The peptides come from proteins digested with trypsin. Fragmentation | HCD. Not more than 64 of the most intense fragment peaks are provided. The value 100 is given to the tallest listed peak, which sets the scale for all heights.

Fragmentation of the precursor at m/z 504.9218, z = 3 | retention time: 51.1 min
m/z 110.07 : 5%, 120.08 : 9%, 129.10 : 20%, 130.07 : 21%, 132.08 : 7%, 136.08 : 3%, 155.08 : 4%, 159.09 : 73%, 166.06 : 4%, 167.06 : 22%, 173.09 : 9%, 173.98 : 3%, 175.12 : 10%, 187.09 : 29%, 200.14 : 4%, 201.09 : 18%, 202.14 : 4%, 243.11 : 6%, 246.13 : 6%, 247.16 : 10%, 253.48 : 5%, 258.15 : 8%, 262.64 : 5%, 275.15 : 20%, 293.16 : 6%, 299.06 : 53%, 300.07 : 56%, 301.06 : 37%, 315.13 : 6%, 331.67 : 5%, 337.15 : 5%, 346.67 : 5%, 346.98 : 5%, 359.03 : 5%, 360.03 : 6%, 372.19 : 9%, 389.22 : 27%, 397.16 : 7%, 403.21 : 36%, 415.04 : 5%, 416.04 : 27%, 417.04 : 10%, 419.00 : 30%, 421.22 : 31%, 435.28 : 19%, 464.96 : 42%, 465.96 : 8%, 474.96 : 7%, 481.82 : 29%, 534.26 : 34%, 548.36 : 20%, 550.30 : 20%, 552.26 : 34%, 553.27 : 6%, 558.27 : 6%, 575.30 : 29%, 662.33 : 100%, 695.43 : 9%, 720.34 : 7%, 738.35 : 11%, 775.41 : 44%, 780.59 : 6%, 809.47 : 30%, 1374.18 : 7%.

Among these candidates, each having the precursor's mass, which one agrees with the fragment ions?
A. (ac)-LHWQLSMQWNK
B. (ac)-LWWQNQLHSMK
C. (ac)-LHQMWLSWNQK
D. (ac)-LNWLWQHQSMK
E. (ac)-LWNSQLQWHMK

Option C, (ac)-LHQMWLSWNQK.

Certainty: near certain
Marked peaks:
ion	m/z
imm. H	110.07
y1-18	129.10
imm. W	159.09
internal NQ	243.11
y2-17	258.15
b2-18	275.15
b2	293.16
y5^2	331.67
y3-17	372.19
y3	389.22
b3-18	403.21
b3	421.22
b4-18	534.26
b4	552.26
y4-17	558.27
y4	575.30
y5	662.33
b5-18	720.34
b5	738.35
y6	775.41